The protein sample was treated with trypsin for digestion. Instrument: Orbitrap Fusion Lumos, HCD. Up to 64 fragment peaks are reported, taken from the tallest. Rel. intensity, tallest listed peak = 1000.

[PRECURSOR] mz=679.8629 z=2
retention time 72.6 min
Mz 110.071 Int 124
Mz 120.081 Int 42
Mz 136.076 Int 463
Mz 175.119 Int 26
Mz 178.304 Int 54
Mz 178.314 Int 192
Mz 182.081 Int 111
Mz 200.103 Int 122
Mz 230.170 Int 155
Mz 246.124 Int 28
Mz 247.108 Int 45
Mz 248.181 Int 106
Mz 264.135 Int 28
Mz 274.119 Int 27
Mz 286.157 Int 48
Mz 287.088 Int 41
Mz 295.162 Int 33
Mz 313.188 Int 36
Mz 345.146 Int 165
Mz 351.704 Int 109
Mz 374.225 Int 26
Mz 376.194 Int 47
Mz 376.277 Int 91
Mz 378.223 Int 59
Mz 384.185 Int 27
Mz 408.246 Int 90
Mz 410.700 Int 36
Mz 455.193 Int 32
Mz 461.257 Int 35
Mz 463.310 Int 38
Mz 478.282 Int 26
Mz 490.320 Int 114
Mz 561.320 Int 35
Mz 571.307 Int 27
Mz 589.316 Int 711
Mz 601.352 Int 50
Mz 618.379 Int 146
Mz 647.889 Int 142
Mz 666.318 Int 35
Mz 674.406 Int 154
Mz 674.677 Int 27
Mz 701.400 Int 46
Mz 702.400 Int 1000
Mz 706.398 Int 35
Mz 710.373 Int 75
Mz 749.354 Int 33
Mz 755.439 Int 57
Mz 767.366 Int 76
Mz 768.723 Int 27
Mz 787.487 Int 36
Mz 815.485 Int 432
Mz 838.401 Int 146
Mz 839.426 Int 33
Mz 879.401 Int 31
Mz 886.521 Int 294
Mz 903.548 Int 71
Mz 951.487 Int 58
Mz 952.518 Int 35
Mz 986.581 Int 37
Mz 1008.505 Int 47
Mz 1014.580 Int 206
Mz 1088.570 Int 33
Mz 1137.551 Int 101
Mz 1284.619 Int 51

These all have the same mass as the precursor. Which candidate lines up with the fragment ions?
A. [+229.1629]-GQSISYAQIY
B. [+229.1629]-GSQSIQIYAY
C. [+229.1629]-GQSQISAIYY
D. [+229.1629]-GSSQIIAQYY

[+229.1629]-GSSQIIAQYY, candidate D. Compare the matched b and y ions: 3 for A, 4 for B, 3 for C and 9 for D.

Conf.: 99%
Fragment matches: 136.076 imm(Y); 182.081 y1; 200.103 internal-AQ; 230.170 cleaved tag; 313.188 internal-IAQ; 345.146 y2; 374.225 b2; 455.193 y3-H2O; 461.257 b3; 561.320 a4; 571.307 b4-H2O; 589.316 b4; 674.406 a5; 702.400 b5; 787.487 a6; 815.485 b6; 886.521 b7; 986.581 a8; 1014.580 b8